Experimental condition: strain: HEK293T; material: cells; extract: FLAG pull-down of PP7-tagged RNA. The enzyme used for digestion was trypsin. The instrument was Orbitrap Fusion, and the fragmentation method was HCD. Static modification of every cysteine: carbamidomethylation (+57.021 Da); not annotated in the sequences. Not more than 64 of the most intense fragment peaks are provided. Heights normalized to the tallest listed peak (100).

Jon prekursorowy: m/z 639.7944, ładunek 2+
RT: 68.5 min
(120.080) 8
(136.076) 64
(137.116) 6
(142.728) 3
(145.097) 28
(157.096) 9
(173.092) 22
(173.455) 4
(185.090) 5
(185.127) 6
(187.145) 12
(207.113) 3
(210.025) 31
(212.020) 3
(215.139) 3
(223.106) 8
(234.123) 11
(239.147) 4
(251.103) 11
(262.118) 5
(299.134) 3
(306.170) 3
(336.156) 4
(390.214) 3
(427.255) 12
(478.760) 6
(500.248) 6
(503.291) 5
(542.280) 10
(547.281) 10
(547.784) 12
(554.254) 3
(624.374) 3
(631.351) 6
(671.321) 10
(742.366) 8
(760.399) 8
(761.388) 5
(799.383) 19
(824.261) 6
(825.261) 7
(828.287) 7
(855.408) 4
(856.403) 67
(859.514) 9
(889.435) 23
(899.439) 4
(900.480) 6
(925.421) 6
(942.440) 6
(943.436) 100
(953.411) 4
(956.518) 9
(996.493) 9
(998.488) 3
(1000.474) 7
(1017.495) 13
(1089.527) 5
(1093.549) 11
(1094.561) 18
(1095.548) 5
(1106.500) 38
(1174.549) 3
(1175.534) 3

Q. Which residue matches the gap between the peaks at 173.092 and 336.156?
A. The gap equals 163.064 and corresponds to tyrosine (Y), which has a residue mass of 163.063.

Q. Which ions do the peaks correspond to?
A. 185.127 [y1], 427.255 [y3], 542.280 [y4], 671.321 [y5], 742.366 [y6], 799.383 [y7], 856.403 [y8], 943.436 [y9], 1106.500 [y10], 173.092 [b2], 336.156 [b3], 925.421 [y9-H2O], 145.097 [a2], 223.106 [int(YS-CO)], 251.103 [int(YS)], 136.076 [imm(Y)]

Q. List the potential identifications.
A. TAYSGGAEDLER[Label:13C(6)15N(4)]
Reliability: 0.99

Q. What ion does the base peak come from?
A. The signal at m/z 943.436 is annotated y9: the last 9 residues (SGGAEDLER), charge 1+.

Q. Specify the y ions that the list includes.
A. y1, y3, y4, y5, y6, y7, y8, y9 and y10.

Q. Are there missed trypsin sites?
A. There are none.